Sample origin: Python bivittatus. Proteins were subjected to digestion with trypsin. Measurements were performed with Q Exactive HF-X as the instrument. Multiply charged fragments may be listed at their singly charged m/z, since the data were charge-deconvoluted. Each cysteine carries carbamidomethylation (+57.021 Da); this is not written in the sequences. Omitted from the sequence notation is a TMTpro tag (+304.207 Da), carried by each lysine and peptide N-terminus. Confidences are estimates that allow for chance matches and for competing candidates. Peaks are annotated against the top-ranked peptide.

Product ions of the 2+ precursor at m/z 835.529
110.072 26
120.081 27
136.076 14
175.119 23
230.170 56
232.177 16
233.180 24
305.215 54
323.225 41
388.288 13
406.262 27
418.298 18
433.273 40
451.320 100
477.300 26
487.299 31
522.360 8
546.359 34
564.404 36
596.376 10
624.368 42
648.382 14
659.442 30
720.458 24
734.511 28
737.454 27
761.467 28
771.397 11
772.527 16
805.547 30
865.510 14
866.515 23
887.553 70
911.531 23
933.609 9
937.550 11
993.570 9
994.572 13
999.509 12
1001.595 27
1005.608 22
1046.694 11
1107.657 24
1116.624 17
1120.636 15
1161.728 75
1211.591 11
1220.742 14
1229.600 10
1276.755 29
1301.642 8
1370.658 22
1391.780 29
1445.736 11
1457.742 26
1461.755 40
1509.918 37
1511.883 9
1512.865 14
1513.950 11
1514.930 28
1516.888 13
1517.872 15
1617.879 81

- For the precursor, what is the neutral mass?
  A neutral mass of 1669.043 Da follows from (m/z − 1.00728) × 2.

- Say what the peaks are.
  Imm-F = 120.081 | tag ion = 305.215 | b1 = 406.262 | y1 = 451.320 | b2 = 477.300 | y2 = 564.404 | a3 = 596.376 | b3 = 624.368 | y4 = 734.511 | b4 = 737.454 | y5 = 805.547 | b5 = 865.510 | y6 = 933.609 | b7 = 993.570 | y7 = 1046.694

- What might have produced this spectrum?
  TAFLQAGLLK
How sure: 0.99

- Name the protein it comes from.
  Zinc finger ZZ-type and EF-hand domain-containing protein 1 (ZZEF1, A0A9F2PMP2), residues 2329 to 2338.

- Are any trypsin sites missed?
  None.

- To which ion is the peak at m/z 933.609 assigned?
  The peak at m/z 933.609 belongs to y6, i.e. the last 6 residues (QAGLLK), charge 1+.

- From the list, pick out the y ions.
  y1, y2, y4, y5, y6 and y7.